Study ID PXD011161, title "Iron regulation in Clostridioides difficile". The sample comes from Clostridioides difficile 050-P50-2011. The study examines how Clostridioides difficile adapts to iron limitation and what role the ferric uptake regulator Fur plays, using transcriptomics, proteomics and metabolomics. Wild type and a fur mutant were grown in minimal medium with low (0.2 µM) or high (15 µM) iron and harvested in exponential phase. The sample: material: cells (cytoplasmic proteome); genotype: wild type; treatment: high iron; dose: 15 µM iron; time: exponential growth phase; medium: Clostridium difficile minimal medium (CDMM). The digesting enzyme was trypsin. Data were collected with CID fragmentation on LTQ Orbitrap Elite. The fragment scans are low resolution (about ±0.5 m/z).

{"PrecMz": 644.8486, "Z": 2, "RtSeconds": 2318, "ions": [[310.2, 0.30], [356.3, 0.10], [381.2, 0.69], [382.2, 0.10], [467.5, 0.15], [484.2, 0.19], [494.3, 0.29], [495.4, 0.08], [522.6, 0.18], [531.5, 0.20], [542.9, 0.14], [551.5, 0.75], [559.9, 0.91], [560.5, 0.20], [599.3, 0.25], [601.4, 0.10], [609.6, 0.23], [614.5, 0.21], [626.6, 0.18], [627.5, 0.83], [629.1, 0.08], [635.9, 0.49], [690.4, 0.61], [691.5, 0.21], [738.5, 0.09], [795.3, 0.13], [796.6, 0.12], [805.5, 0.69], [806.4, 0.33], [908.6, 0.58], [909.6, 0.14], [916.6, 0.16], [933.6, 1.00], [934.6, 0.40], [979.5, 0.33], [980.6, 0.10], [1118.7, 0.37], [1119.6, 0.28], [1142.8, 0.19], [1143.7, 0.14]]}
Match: AVGQQDPVIAYK (99%)
Modified residues: none | Chemical formula: C58H93N15O18 | Error: +0.3 ppm | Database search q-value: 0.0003 | Protein match: Protein translocase subunit SecA 1 (secA1, Q18CN0) | Observed mass: 1287.683 Da | Order not shown by the fragments: P7-V8
Peak annotations: 933.6 is y8, 559.9 is y10²⁺, 381.2 is y3, 805.5 is y7, 690.4 is y6, 908.6 is b9, 635.9 is parent-H2O²⁺, 934.6 is y8+i, 1118.7 is y10, 979.5 is b10, 806.4 is y7+i, 310.2 is y2, 494.3 is y4, 1119.6 is y10+i, 599.3 is b6, 609.6 is y11²⁺, 691.5 is y6+i, 531.5 is y9²⁺, 484.2 is b5, 1142.8 is b11, 916.6 is y8-NH3, 467.5 is y8²⁺, 909.6 is b9+i, 1143.7 is b11+i, 795.3 is b8, 980.6 is b10+i, 382.2 is y3+i, 356.3 is b4, 495.4 is y4+i